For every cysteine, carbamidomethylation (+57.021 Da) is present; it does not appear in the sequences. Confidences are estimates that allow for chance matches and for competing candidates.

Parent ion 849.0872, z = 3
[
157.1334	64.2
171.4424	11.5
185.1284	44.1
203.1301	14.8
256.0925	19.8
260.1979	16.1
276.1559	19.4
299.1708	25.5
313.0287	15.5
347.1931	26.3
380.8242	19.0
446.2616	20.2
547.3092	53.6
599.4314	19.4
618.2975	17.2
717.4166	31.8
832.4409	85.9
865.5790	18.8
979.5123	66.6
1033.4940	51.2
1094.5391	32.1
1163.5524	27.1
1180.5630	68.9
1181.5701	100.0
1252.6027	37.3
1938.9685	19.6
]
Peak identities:
- 157.1334: a2
- 185.1284: b2
- 276.1559: y2
- 299.1708: b3
- 347.1931: y3
- 446.2616: y4
- 547.3092: y5
- 618.2975: y12-NH3++
- 717.4166: y7
- 832.4409: y8
- 979.5123: y9
- 1033.4940: b9
- 1094.5391: y10
- 1180.5630: b10
- 1181.5701: y11
- 1252.6027: y12
Best candidate: AINFSNKEEFLASDFN(+0.98)GITVAEK
Probability correct: 99%
Chemical formula: C114H173N27O39
Monoisotopic mass: 2544.2384 Da
Mass error: +0.5 ppm
Cleavages seen: 14 of 22
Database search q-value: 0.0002
Protein: Elongation factor Ts (tsf, A5FJI4)
Residues: 102-124
Measured neutral mass: 2544.240 Da

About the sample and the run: The biological source of the sample is Flavobacterium johnsoniae UW101. Experimental condition: strain: UW101; extract: SDS-PAGE gel bands, trypsin digest. Digestion: trypsin. Acquired on Orbitrap Fusion Lumos.